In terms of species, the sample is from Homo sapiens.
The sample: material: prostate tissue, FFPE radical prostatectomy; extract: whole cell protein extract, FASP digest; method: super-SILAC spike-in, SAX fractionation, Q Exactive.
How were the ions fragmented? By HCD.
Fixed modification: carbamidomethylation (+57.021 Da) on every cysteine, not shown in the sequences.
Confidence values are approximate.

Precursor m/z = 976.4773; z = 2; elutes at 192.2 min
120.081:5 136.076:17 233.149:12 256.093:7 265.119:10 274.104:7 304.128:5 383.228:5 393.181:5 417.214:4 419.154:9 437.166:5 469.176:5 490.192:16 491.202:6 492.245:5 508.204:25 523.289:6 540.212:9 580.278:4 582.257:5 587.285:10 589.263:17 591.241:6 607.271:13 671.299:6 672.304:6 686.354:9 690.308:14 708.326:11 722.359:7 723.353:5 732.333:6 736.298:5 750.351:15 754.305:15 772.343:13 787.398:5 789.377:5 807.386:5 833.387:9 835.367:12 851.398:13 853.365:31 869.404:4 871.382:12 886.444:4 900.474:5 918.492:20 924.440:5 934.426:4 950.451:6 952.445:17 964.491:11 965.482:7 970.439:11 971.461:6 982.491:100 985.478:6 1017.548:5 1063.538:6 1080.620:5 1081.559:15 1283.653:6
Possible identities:
1. DGTYAVTYVPLTAGM(+15.99)YTL (prob. 0.99)
PTMs: oxidation on M15
Calculated monoisotopic mass: 1950.9285 Da
Cleavages seen: 9 of 17
Observed mass: 1950.940 Da
Stretches of unproven order: D1-T3, P10-T12, A13-Y16, T17-L18
Fragment assignments: 136.076 immonium Y | 233.149 y2 | 256.093 b3-H2O | 265.119 internal-TY | 274.104 b3 | 383.228 internal-PLTA | 419.154 b4-H2O | 437.166 b4 | 469.176 internal-GM(+15.99)YT | 490.192 b5-H2O | 508.204 b5 | 582.257 y5-H2O | 587.285 internal-PLTAGM(+15.99) | 589.263 b6-H2O | 607.271 b6 | 671.299 y6 | 690.308 b7-H2O | 708.326 b7 | 853.365 b8-H2O | 871.382 b8 | 918.492 y9-CH4SO | 952.445 b9-H2O | 982.491 y9 | 1063.538 y10-H2O | 1081.559 y10